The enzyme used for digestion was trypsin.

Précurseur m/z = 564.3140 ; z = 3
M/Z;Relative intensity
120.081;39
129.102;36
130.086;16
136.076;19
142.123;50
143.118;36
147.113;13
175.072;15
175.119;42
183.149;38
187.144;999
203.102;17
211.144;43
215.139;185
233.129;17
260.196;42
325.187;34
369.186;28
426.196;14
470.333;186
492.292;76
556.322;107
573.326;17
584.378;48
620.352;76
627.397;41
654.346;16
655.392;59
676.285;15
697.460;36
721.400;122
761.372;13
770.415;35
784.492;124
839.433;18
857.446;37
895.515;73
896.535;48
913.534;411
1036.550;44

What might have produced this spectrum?
  RITQGVN[+0.9840]SLTQGFIR 99%

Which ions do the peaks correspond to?
F immonium 120.081
y1 175.119
y4 492.292
b5 556.322
y5 620.352
a6 627.397
b6 655.392
y6 721.400
b7 770.415
b8-H2O 839.433
b8 857.446
y9 1036.550

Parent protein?
Phospholipid-binding protein (BB451_07265, A0AB73SD51, Helicobacter pylori), residues 92 to 106 (not unique: other genes encoding it, 9).

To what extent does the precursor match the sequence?
Theoretical m/z = 564.3127, thus error = +2.3 ppm.

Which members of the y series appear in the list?
y1, y4, y5, y6 and y9.